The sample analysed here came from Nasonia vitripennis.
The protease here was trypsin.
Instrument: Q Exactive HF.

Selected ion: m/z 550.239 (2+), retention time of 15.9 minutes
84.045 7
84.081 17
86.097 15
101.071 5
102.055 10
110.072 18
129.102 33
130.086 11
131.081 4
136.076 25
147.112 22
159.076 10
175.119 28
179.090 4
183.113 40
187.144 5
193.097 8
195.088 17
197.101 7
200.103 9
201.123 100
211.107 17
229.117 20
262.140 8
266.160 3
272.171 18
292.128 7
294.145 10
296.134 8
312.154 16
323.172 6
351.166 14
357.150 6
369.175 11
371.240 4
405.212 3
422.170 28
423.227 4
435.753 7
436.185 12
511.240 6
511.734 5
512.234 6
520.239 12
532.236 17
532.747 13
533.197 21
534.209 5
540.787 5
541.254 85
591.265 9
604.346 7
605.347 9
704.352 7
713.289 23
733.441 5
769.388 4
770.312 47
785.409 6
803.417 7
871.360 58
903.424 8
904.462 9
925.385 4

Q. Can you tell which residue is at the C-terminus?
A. K = lysine.

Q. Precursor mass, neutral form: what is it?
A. Taking the proton mass 1.00728 off the m/z and then multiplying by 2 gives 1098.463 Da.

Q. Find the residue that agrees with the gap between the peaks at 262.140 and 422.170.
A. Here the gap is 160.030, a match for cysteine (C) with carbamidomethylation with its residue mass of 160.031.

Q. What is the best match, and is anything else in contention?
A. EVTGYQC[Carbamidomethyl]DK
Confidence: almost certain, 99%

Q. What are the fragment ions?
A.
mz,ion
201.123,a2
871.360,y7
770.312,y6
129.102,y1-H2O
422.170,y3
136.076,imm Y
713.289,y5
147.112,y1
533.197,y4-NH3
229.117,b2
211.107,b2-H2O
84.081,imm K-NH3
532.236,b5-H2O
312.154,b3-H2O
436.185,y7++
369.175,b4-H2O
130.086,y1-NH3
159.076,internal TG
102.055,a1
262.140,y2
292.128,internal YQ
84.045,imm E-H2O
357.150,y5++
101.071,imm Q
131.081,internal TG-CO

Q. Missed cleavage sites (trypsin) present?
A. No missed sites.

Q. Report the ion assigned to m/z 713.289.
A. You are looking at y5 at m/z 713.289, which corresponds to the last 5 residues (YQCDK), charge 1+.